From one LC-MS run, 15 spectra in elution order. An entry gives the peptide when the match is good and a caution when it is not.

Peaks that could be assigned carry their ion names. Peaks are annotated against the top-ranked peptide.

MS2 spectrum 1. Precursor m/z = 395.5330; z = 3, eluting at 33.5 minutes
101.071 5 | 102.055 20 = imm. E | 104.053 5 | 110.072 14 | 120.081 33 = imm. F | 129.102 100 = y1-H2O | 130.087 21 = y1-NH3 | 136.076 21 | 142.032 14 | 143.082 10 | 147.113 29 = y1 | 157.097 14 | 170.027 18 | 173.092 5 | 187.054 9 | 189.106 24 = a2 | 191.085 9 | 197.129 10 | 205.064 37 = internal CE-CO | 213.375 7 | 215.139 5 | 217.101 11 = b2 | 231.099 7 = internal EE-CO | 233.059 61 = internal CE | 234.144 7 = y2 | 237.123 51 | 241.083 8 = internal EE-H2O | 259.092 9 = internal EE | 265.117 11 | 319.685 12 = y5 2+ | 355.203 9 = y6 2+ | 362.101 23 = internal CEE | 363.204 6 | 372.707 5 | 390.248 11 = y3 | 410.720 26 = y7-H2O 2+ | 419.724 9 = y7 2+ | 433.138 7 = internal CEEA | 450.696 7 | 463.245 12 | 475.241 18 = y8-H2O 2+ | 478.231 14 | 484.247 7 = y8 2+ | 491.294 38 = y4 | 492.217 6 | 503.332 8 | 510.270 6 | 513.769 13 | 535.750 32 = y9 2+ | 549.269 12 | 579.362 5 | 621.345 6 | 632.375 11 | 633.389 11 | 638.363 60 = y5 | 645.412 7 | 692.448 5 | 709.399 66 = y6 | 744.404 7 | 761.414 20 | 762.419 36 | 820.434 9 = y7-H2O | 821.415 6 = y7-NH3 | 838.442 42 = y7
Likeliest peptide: ICEEAFTRSK picked at isotope +1 (0.99)
Modifications: none | Calculated mass: 1182.5703 Da | Bond coverage: 9 of 9

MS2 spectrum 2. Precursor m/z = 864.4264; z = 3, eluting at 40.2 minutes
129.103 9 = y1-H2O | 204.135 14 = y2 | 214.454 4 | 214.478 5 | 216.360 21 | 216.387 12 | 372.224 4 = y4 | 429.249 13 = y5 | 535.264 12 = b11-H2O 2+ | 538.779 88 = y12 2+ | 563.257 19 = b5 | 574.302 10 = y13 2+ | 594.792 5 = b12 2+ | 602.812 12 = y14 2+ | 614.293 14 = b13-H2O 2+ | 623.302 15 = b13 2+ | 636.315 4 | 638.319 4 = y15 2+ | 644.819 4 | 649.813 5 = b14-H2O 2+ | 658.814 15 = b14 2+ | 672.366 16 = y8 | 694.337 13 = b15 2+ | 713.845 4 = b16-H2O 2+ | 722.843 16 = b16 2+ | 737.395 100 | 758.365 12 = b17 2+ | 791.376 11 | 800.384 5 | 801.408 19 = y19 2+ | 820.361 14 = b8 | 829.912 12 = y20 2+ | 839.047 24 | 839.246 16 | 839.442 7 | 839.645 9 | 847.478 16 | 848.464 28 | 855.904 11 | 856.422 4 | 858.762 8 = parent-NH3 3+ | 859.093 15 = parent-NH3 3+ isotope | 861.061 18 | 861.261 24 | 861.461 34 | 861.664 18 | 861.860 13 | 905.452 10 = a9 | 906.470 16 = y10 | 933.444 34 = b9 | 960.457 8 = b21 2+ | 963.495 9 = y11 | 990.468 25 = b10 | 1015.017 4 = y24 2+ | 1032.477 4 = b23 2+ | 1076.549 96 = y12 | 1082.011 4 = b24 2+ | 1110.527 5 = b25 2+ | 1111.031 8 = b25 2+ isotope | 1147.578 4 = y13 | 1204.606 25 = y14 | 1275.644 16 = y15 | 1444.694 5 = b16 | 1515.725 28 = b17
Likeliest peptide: GERGYP[Oxidation]GSIGPTGAAGAP[Oxidation]GPHGSVGPAGK (0.70)

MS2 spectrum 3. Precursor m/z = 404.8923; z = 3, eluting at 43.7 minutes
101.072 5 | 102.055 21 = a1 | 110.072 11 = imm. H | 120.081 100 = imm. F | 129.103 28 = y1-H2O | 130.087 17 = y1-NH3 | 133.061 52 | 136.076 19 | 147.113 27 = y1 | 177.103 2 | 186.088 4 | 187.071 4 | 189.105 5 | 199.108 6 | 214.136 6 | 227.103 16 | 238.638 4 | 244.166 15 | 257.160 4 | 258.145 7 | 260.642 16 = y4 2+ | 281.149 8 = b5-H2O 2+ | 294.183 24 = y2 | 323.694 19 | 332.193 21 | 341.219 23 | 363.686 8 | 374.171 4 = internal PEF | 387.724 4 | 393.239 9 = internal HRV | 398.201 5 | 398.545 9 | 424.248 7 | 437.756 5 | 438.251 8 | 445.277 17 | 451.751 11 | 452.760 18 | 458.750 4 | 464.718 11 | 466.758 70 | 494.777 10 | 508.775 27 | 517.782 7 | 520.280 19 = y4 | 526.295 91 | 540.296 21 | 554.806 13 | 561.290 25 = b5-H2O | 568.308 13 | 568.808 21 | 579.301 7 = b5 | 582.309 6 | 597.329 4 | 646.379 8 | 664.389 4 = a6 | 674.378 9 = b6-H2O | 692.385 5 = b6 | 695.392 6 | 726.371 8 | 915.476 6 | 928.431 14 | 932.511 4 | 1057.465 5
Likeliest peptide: EHRVGIPEFK picked at isotope +1 (0.75)

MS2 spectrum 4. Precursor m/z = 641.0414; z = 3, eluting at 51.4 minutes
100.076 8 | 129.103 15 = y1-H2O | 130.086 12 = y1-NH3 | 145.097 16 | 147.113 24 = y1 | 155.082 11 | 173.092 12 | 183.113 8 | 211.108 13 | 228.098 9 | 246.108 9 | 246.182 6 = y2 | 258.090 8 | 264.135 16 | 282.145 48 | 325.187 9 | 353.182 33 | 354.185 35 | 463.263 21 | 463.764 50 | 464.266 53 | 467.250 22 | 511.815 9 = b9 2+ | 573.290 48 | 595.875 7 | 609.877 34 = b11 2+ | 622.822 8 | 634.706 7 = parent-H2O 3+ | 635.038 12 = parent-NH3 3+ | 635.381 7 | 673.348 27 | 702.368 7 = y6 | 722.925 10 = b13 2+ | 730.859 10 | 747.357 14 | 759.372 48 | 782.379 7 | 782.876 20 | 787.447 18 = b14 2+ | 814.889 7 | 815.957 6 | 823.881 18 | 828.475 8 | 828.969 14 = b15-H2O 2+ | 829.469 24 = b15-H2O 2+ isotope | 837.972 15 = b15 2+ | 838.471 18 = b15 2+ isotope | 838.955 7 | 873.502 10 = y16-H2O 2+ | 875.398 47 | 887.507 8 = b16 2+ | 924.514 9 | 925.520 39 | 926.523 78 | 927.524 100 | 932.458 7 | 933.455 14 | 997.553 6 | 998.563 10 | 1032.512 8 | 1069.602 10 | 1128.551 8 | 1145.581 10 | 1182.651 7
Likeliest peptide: RIRVGLQAQPVPEETVK picked at isotope +1 (0.85)
Modifications: none | Calculated mass: 1919.0952 Da | Bond coverage: 6 of 16

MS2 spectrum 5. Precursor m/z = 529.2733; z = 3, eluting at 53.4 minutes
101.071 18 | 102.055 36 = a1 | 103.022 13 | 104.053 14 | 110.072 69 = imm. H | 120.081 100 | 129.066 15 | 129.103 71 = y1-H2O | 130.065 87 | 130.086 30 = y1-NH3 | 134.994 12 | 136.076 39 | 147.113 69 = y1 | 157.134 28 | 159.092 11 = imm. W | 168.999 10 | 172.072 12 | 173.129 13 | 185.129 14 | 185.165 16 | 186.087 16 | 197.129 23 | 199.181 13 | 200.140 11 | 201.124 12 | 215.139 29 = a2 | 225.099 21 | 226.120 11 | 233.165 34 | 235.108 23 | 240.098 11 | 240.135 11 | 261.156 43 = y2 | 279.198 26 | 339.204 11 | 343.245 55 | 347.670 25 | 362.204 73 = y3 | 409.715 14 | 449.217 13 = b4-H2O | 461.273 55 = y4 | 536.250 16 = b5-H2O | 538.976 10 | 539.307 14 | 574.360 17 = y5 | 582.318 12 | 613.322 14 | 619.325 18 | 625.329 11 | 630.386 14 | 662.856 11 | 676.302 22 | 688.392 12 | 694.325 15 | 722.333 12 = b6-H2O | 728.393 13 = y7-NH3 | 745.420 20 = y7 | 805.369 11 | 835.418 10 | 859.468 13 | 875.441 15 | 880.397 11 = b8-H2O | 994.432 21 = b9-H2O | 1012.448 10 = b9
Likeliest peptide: EISHSWTGNLVTNK (0.99)
Modifications: none | Calculated mass: 1584.7896 Da | Bond coverage: 6 of 13 | Termini: one end was not made by the enzyme

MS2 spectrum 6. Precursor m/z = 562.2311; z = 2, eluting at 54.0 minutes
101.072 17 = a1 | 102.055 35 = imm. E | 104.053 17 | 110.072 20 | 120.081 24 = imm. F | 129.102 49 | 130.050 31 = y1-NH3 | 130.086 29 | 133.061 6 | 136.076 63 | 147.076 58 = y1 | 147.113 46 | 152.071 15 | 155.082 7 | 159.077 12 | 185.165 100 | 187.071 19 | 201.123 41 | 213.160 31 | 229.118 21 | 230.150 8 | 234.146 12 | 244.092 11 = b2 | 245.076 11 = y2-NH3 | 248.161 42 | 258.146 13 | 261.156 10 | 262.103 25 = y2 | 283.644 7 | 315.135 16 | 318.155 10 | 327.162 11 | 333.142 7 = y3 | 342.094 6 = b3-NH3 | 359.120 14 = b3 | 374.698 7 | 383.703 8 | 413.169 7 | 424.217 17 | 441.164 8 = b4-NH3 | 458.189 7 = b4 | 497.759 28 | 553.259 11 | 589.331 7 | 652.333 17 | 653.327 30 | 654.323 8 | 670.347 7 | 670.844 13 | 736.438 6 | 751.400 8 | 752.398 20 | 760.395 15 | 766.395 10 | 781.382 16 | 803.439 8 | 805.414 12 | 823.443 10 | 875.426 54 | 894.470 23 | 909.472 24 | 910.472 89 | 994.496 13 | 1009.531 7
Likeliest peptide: QN[Deamidated]DVFGEADQ (0.98)
Modifications: deamidation on N2 | Calculated mass: 1122.4465 Da | Bond coverage: 6 of 9

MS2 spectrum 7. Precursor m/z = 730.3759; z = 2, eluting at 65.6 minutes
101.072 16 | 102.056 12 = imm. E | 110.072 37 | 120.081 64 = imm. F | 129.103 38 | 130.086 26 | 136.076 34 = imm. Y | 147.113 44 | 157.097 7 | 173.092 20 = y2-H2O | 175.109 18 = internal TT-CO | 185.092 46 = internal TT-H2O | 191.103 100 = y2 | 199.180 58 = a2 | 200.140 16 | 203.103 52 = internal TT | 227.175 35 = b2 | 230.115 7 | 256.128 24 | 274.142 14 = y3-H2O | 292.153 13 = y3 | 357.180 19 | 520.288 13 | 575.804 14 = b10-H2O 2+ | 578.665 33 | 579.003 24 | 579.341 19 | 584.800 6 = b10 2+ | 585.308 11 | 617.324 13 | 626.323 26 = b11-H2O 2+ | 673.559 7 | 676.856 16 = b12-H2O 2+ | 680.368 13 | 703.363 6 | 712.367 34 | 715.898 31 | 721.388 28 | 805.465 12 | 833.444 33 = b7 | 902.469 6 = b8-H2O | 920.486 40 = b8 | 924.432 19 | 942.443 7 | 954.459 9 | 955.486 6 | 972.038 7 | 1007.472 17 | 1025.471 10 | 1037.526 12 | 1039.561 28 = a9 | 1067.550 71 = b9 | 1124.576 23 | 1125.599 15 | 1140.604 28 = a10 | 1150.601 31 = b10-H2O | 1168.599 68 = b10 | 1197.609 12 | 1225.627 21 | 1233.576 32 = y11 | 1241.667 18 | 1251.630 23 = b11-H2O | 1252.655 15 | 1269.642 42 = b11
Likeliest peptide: ILTERGYSFTTTA (0.99)
Modifications: none | Calculated mass: 1458.7355 Da | Bond coverage: 6 of 12 | Termini: one end was not made by the enzyme

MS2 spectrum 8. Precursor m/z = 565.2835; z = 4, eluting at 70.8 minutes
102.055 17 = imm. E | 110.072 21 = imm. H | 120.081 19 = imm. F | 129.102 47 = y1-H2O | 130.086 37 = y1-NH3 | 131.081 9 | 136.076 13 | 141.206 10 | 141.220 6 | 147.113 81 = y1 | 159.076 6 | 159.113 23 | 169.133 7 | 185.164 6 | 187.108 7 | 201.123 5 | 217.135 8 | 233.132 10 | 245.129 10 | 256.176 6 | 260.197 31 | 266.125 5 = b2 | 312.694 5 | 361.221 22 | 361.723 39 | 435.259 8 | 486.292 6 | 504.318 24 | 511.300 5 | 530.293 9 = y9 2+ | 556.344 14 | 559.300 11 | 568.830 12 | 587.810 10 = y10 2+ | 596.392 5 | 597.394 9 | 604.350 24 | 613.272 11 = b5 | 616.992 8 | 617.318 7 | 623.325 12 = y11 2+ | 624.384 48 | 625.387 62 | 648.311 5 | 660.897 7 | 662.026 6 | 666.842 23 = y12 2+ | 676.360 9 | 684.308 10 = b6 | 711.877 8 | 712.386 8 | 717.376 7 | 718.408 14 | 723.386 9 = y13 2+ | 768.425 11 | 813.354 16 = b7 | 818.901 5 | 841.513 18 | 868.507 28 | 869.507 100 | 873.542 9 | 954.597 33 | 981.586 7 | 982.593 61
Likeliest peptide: HQAFEAELSAN[Deamidated]QSRIDALEK (0.85)
Modifications: deamidation on N11 | Calculated mass: 2257.0975 Da | Bond coverage: 9 of 19

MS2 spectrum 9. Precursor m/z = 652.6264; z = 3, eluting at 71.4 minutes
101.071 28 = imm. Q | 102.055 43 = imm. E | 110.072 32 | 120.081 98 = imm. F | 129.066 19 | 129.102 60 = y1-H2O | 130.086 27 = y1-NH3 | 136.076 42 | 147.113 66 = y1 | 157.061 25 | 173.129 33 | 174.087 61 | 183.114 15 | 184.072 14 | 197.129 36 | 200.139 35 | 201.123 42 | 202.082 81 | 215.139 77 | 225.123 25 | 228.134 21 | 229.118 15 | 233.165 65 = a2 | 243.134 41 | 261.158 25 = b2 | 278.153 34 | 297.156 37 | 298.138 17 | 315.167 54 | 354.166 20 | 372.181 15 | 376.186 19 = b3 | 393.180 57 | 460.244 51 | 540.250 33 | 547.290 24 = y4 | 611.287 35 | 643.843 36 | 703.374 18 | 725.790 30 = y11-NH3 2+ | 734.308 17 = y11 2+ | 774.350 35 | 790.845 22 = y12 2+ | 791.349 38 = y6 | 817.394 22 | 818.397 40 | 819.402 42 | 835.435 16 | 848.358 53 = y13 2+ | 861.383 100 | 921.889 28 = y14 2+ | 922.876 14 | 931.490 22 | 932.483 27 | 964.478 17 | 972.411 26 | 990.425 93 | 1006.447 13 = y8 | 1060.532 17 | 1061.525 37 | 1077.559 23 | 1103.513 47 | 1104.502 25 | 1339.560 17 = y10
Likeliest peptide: IFDLQDW[Dioxidation]SQEDERDK (0.85)
Modifications: dioxidation on W7 | Calculated mass: 1954.8545 Da | Bond coverage: 9 of 14

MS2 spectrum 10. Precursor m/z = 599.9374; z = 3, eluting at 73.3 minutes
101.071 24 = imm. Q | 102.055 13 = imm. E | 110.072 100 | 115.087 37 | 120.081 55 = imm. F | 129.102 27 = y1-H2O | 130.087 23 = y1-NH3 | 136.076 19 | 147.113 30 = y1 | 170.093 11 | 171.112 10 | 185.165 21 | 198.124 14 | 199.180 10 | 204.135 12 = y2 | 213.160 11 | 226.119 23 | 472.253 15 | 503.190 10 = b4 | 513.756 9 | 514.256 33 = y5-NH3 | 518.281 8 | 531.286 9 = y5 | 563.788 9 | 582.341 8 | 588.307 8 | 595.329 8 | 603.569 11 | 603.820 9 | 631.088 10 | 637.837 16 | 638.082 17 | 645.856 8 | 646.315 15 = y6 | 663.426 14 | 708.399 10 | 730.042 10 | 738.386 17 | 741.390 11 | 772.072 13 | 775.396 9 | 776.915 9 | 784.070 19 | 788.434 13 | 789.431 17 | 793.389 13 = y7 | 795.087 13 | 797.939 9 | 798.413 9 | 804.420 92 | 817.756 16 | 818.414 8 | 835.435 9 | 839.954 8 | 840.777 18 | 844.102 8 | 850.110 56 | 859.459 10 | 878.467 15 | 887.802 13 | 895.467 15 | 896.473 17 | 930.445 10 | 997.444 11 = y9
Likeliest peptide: NMQEPSLTCFDQAQGK picked at isotope +1 (0.90)
Modifications: none | Calculated mass: 1795.7869 Da | Bond coverage: 7 of 15

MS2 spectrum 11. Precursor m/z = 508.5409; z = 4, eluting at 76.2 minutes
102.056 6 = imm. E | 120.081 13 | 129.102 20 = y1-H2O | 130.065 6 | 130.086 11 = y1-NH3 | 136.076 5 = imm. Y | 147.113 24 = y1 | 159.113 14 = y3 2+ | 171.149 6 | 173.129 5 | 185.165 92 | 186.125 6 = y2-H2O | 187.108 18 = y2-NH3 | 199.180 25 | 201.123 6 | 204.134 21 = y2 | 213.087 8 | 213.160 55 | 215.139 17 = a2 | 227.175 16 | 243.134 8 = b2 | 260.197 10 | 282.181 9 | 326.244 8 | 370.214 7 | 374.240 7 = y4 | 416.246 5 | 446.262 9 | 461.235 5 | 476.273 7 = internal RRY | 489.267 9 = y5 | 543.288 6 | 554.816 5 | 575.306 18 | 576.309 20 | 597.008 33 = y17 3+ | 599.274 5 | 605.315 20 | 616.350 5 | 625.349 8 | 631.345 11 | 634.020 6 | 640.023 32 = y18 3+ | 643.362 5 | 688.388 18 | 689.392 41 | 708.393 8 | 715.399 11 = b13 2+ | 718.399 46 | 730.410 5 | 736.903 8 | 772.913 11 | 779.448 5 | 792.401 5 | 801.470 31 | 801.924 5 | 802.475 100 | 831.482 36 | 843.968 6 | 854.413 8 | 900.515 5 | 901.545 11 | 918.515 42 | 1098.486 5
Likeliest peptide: LELNSGRRYGLIGLN[Deamidated]GIGK (0.90)
Modifications: deamidation on N15 | Calculated mass: 2030.1273 Da | Bond coverage: 8 of 18

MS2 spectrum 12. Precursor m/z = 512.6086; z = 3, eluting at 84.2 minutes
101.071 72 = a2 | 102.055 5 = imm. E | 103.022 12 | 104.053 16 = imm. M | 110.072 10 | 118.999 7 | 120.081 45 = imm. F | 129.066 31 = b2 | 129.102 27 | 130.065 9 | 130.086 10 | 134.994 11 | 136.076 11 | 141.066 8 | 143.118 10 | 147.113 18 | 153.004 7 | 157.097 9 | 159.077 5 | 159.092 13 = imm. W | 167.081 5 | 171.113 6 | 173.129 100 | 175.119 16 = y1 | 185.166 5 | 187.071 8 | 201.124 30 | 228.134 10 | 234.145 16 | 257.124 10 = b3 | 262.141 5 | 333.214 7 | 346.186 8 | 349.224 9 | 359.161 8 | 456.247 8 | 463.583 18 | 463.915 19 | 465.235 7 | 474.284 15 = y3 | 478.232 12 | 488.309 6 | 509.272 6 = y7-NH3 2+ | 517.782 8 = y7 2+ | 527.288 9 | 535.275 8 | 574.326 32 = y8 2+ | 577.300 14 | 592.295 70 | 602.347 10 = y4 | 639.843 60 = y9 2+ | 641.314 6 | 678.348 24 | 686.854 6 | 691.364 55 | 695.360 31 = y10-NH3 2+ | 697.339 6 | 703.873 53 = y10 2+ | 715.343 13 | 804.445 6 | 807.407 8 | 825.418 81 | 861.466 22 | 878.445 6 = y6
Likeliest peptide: GAQMLREFQWLR picked at isotope +1 (0.90)
Modifications: none | Calculated mass: 1533.7875 Da | Bond coverage: 8 of 11

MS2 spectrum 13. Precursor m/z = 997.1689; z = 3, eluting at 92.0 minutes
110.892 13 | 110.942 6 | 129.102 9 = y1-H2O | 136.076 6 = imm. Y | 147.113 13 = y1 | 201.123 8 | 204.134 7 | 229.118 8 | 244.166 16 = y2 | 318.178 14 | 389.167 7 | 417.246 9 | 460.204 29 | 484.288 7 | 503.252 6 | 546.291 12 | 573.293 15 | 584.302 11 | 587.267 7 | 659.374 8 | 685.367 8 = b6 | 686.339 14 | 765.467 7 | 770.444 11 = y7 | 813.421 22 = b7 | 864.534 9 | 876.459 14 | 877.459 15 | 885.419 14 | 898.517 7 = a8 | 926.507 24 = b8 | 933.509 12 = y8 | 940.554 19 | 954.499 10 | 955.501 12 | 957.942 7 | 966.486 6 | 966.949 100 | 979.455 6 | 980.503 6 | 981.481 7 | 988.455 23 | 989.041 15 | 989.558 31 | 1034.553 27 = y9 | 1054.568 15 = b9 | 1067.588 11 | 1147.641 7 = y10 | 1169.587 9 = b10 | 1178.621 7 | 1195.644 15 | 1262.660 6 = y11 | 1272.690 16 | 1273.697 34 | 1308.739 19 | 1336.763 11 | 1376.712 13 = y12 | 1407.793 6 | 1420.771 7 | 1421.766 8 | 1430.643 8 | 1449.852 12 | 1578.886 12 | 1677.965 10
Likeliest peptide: NAREITQIQDTNDINDITYADLNLPK picked at isotope +1 (0.70) / NAREITQIQDTN[Deamidated]DINDITYADLNLPK (0.25)
The 1 Da shift has two readings: isotope or deamidation.

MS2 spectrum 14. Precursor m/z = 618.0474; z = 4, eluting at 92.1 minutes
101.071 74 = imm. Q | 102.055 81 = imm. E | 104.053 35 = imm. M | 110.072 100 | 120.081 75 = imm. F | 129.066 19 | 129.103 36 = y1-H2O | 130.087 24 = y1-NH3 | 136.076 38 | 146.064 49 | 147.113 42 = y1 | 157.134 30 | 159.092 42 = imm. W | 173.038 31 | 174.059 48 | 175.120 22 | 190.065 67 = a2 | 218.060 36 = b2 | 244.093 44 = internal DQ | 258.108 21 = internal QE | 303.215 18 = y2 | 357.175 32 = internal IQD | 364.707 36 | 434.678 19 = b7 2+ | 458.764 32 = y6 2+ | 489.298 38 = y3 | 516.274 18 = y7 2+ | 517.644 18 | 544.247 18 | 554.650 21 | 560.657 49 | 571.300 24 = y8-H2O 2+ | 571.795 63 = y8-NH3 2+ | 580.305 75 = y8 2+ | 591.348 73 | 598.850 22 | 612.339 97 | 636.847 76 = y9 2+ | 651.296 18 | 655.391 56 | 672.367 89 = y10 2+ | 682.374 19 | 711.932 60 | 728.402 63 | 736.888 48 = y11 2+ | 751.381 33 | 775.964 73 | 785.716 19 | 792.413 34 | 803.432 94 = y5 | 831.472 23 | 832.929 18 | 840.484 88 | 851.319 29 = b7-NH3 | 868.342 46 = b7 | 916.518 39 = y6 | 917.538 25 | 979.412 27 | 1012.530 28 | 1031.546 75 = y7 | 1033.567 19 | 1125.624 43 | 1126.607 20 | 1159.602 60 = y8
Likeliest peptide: NCFRMTDQEAIQDLWQWRK picked at isotope +1 (0.99)
Modifications: none | Calculated mass: 2467.1525 Da | Bond coverage: 12 of 18

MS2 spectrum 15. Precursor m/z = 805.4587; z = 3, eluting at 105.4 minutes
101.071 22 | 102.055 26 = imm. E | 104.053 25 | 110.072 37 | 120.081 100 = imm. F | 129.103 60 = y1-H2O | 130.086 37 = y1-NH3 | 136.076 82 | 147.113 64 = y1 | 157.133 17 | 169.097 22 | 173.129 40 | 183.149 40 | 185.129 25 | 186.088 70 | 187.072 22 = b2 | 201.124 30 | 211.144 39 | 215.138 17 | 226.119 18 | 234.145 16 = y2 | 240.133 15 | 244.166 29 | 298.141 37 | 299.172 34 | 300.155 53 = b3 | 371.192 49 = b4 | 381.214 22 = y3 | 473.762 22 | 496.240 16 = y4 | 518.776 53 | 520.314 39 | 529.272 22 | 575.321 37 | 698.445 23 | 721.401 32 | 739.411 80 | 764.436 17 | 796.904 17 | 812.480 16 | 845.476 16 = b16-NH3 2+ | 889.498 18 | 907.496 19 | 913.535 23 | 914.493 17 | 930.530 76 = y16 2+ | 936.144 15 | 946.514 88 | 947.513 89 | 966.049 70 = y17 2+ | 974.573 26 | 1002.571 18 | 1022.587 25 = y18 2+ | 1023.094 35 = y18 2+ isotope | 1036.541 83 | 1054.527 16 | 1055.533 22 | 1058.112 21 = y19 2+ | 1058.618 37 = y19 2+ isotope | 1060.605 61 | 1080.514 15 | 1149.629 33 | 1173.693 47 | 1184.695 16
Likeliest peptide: ADIAIAPLTITLVREEVIDFSK (0.90)
Modifications: none | Calculated mass: 2413.3468 Da | Bond coverage: 9 of 21

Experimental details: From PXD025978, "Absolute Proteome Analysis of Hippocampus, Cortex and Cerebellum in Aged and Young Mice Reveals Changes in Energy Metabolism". Organism: Mus musculus. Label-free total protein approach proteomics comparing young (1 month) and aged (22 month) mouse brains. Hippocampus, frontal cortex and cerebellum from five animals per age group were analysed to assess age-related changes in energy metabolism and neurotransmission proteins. Sample details: strain: C57BL/10J; extract: SDS lysate, MED FASP LysC and trypsin digest. The sample was digested using trypsin. The fragmentation method was HCD, and the measurements were made on Q Exactive HF.